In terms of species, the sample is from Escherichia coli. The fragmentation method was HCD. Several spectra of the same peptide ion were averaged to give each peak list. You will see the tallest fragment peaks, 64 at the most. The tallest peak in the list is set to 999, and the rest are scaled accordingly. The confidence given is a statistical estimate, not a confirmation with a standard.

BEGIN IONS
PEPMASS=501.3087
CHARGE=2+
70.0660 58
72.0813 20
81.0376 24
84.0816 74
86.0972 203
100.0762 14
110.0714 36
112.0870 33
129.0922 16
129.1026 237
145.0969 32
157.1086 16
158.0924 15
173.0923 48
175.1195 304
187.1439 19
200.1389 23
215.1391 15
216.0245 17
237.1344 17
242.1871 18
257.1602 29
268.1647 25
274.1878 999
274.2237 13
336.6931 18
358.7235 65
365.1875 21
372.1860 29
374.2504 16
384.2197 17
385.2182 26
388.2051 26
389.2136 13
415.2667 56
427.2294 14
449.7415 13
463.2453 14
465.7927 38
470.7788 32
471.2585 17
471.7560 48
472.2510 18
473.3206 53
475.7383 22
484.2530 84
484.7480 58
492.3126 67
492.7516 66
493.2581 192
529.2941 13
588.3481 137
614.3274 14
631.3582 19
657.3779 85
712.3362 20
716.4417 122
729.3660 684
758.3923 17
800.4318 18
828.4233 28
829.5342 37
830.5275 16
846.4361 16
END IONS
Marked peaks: 175.12 [y1 +R], 374.25 [y3 +AK], 473.32 [y4 +V], 588.35 [y5 +D], 716.44 [y6 +K], 358.72 [y6++], 829.53 [y7 +I], 415.27 [y7++], 465.79 [y8++ +T], 173.09 [b2 +AT], 529.29 [b5 +IKD], 157.11 [y1-H2O], 158.09 [y1-NH3], 268.16 [b3-H2O], 145.10 [a2], 72.08 [immonium V], 84.08 [immonium K-NH3], 86.10 [immonium L/I], 112.09 [immonium R-NH3], 830.53 [y7 iso1]
Candidate sequences:
- ATIKDVAKR 0.99
PTMs: none
Chemical formula: C43H80N14O13
Calculated mass: 1000.6029 Da
Intensity explained: 29%
Bond coverage: 7 of 8
Organism: Escherichia coli